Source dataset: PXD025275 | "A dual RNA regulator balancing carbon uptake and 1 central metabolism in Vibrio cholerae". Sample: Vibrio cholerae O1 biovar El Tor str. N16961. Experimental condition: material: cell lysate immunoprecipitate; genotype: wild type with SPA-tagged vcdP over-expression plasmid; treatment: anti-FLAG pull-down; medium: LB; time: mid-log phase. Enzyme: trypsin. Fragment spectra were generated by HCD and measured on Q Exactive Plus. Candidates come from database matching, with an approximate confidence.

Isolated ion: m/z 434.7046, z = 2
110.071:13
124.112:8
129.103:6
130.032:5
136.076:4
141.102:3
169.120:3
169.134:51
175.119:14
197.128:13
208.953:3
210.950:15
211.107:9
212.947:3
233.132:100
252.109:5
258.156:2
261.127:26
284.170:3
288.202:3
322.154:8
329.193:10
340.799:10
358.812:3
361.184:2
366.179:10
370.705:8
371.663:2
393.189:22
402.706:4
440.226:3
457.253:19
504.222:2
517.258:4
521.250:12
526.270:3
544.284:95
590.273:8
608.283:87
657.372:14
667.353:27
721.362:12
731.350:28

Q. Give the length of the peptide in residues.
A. Residues: 7.

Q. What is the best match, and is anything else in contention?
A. M(ox)LSQAM(ox)R - 99%

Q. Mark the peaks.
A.
175.119 y_1
197.128 b_2-64
233.132 a_2
258.156 y_2-64
261.127 b_2
322.154 y_2
329.193 y_3-64
361.184 y_6^2
393.189 y_3
402.706 precursor-64^2
457.253 y_4-64
504.222 y_4-17
521.250 y_4
544.284 y_5-64
590.273 y_5-18
608.283 y_5
657.372 y_6-64
721.362 y_6

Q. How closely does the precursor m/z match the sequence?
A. m/z calculated: 434.7044. Resulting error: +0.4 ppm.

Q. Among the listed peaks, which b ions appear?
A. b2.

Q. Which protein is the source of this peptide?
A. Protein RecA (recA, P45383), residues 169 to 175.